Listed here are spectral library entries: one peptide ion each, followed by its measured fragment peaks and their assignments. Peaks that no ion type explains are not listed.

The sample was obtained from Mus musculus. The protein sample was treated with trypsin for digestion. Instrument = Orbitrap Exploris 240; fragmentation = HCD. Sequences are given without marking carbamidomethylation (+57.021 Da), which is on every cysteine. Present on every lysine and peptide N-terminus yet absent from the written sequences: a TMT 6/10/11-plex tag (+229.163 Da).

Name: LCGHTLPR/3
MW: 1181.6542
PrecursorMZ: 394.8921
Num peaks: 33
110.071 100 immonium H
112.087 3 immonium R-NH3
133.043 5 immonium C(cam)
158.092 6 y(1)-NH3
175.119 33 y(1)
187.144 8 int(TL-CO)
215.139 6 int(TL)
230.170 19 cleaved tag
255.145 18 y(2)-NH3
272.171 15 y(2)
303.179 7 y(5)-H2O 2+
312.185 2 y(5) 2+
315.259 3 a(1)
343.254 11 b(1)
349.186 10 b(4) 2+
385.255 12 y(3)
388.888 16 prec-H2O 3+
390.705 4 b(5)-H2O 2+
399.710 3 b(5) 2+
411.705 3 y(7)-H2O 2+
420.710 3 y(7) 2+
447.246 2 b(6)-H2O 2+
468.294 3 y(4)-H2O
475.290 4 a(2)
486.303 34 y(4)
503.284 19 b(2)
532.310 5 a(3)
560.306 25 b(3)
605.355 2 y(5)-H2O
623.362 3 y(5)
662.371 2 y(6)-H2O
680.382 3 y(6)
840.414 2 y(7)
Conf.: very high, 99%

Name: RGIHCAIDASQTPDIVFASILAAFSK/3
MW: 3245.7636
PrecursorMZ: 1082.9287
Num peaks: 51
110.071 16 immonium H
120.081 27 immonium F
213.087 14 int(PD)
230.170 31 cleaved tag
326.171 12 int(PDI)
376.275 36 y(1)
425.239 7 int(PDIV)
462.755 6 b(6) 2+
463.256 6 b(6) 2+ M+1
463.308 32 y(2)
519.297 6 b(7) 2+
576.811 49 b(8) 2+
610.376 42 y(3)
612.328 7 b(9) 2+
612.830 8 b(9) 2+ M+1
646.839 8 b(10)-H2O 2+
655.846 12 b(10) 2+
681.412 47 y(4)
693.435 5 b(4)
710.868 10 b(11)-H2O 2+
719.876 22 b(11) 2+
720.376 30 b(11) 2+ M+1
752.451 49 y(5)
761.393 23 b(12)-H2O 2+
770.399 14 b(12) 2+
770.901 15 b(12) 2+ M+1
865.536 45 y(6)
867.427 5 b(14)-H2O 2+
867.927 16 b(14)-NH3 2+
876.438 100 b(14) 2+
923.976 5 b(15)-H2O 2+
924.496 6 b(6)
932.979 44 b(15) 2+
978.619 13 y(7)
982.514 30 b(16) 2+
1056.051 12 b(17) 2+
1056.552 19 b(17) 2+ M+1
1065.648 25 y(8)
1091.565 6 b(18) 2+
1092.071 9 b(18) 2+ M+1
1126.079 14 b(19)-H2O 2+
1135.073 6 b(19) 2+
1136.686 15 y(9)
1152.615 32 b(8)
1223.655 7 b(9)
1283.760 23 y(10)
1382.824 10 y(11)
1438.741 11 b(11)
1511.800 12 a(12)
1521.778 5 b(12)-H2O
1539.794 11 b(12)
Conf.: very high, 99%

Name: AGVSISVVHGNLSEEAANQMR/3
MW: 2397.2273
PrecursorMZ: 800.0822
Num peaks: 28
110.071 96 immonium H
112.087 7 immonium R-NH3
175.119 39 y(1)
230.170 100 cleaved tag
301.207 11 b(1)
309.130 7 int(HGN)
358.229 5 b(2)
457.297 8 b(3)
540.325 6 b(9) 2+
544.329 16 b(4)
625.857 10 b(11) 2+
657.413 27 b(5)
690.332 5 y(6)
726.436 17 b(6)-H2O
728.834 6 y(13) 2+
729.331 6 y(13) 2+ M+1
744.445 33 b(6)
815.516 5 a(7)
825.503 13 b(7)-H2O
843.513 26 b(7)
942.581 27 b(8)
948.422 6 y(8)
1035.449 19 y(9)
1148.538 7 y(10)
1262.580 10 y(11)
1302.581 5 y(12)-NH3
1319.599 34 y(12)
1456.662 11 y(13)
Conf.: very high, 99%

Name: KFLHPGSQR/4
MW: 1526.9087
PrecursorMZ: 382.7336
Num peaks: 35
110.071 100 immonium H
112.087 2 immonium R-NH3
120.081 5 immonium F
155.082 5 int(PG)
158.092 3 y(1)-NH3
175.119 14 y(1)
216.097 2 int(SQ)
230.170 7 cleaved tag
242.114 2 int(PGS)
263.640 4 y(5)-H2O 2+
264.132 1 y(5)-NH3 2+
272.645 49 y(5) 2+
286.151 3 y(2)-NH3
294.218 15 b(1) 2+
303.177 2 y(2)
328.885 1 b(4) 3+
367.752 55 b(2) 2+
370.172 2 int(PGSQ)
373.182 2 y(3)-NH3
390.210 16 y(3)
424.294 57 b(3) 2+
429.220 4 y(4)-H2O
430.203 4 y(4)-NH3
447.231 87 y(4)
492.823 16 b(4) 2+
526.273 2 y(5)-H2O
527.257 3 y(5)-NH3
544.284 42 y(5)
559.432 1 a(1)
587.427 8 b(1)
681.343 1 y(6)
706.500 4 a(2)
734.496 9 b(2)
819.585 5 a(3)
847.579 7 b(3)
Conf.: very high, 99%

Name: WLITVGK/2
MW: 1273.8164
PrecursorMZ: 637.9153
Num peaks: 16
159.091 100 immonium W
230.170 72 cleaved tag
376.276 12 y(1)
388.255 11 a(1)
416.249 26 b(1)
433.295 21 y(2)
501.338 5 a(2)
514.353 4 y(3)-H2O
529.333 30 b(2)
532.365 12 y(3)
633.414 29 y(4)
642.414 24 b(3)
725.452 5 b(4)-H2O
743.463 11 b(4)
746.496 25 y(5)
859.580 18 y(6)
Conf.: very high, 99%